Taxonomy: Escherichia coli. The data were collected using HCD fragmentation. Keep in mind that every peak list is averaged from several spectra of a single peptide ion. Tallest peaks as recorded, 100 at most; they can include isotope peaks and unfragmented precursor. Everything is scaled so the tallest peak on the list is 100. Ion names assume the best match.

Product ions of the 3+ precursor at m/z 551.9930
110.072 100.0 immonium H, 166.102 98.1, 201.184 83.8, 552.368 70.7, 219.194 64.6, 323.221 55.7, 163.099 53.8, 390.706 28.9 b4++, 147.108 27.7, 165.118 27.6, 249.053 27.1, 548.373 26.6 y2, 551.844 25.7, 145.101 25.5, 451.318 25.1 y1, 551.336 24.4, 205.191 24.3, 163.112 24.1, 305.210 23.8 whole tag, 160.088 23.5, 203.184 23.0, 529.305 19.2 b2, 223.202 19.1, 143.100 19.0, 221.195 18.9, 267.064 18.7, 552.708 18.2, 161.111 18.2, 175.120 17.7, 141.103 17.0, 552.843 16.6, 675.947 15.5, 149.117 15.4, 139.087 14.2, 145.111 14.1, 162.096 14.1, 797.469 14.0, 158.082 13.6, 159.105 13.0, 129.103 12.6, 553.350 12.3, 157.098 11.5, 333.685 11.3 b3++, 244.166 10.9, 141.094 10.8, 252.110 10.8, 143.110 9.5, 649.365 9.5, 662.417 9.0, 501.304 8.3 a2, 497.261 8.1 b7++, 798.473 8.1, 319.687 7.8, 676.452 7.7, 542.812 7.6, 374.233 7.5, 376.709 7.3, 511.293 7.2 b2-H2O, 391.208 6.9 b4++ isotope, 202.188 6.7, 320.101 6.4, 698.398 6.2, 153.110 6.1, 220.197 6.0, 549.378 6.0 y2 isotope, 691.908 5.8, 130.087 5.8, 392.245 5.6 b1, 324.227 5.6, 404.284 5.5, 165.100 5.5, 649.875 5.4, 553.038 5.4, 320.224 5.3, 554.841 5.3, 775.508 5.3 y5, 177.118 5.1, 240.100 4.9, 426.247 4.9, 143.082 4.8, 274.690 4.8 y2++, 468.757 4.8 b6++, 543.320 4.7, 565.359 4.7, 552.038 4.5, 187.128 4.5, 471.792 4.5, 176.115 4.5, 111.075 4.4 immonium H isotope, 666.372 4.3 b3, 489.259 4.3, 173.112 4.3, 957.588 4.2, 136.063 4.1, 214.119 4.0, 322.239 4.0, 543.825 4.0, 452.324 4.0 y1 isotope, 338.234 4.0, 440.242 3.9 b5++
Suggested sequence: [iTRAQ8plex]-SHHNVGGLPK[iTRAQ8plex] [99%]
Elemental formula: C59[13C]14H120N22[15N]2O19
Theoretical neutral mass: 1652.9572 Da
Bonds covered: 9 of 9
From protein: GMP synthase [glutamine-hydrolyzing] (guaA, P04079)
Protein positions: 357-366
Residues whose order the peaks leave open: none